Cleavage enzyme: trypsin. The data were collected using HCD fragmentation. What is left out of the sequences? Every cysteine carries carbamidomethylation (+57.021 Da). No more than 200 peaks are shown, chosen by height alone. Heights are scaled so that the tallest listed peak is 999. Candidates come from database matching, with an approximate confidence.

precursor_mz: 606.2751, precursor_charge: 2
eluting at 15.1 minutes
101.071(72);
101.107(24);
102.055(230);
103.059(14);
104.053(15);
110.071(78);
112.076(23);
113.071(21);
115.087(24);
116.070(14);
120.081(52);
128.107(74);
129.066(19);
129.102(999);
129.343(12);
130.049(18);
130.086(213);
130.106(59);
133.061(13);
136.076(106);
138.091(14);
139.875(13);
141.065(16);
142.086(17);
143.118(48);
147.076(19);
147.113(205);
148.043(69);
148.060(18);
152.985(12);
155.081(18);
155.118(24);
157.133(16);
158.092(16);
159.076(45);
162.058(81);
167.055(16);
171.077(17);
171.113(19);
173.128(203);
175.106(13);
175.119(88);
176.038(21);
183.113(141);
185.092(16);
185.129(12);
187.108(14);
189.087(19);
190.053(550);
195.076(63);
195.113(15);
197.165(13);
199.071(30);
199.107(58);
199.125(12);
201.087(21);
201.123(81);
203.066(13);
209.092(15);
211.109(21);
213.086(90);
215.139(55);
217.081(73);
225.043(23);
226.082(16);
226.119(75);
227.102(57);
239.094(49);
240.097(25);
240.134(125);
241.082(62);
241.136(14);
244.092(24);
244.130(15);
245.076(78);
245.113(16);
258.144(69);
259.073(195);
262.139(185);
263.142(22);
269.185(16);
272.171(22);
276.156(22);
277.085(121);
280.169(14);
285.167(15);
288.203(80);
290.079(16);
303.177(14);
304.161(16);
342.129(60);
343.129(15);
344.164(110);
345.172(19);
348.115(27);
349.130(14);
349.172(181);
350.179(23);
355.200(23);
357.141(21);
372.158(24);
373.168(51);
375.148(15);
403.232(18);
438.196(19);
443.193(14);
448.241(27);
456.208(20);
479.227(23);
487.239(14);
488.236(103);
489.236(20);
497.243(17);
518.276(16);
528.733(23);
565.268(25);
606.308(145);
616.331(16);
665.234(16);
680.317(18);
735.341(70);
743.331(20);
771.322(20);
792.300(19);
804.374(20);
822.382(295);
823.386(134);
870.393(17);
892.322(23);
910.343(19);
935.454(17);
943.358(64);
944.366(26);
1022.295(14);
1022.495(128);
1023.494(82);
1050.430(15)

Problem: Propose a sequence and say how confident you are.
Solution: (ac)-M(ox)SISEGTVSDK
Match confidence: 0.99

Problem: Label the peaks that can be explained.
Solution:
101.11: K immonium
102.06: E immonium
103.06: E immonium iso1
104.05: M immonium
129.10: y1-H2O
130.09: y1-NH3
147.11: y1
162.06: a1
190.05: b1
213.09: b2-CH4SO
240.13: internal GTV-H2O
241.14: internal GTV-H2O iso1
244.13: y2-H2O
245.11: y2-NH3
258.14: internal GTV
259.07: b2-H2O
262.14: y2
263.14: y2 iso1
277.09: b2
349.17: y3
350.18: y3 iso1
372.16: b3-H2O
375.15: internal SEGT
448.24: y4
735.34: y7
804.37: y8-H2O
822.38: y8
823.39: y8 iso1
935.45: y9
1022.50: y10
1023.49: y10 iso1

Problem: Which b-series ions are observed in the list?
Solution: b1 and b2.

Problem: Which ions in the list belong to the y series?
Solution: y1, y2, y3, y4, y7, y8, y9 and y10.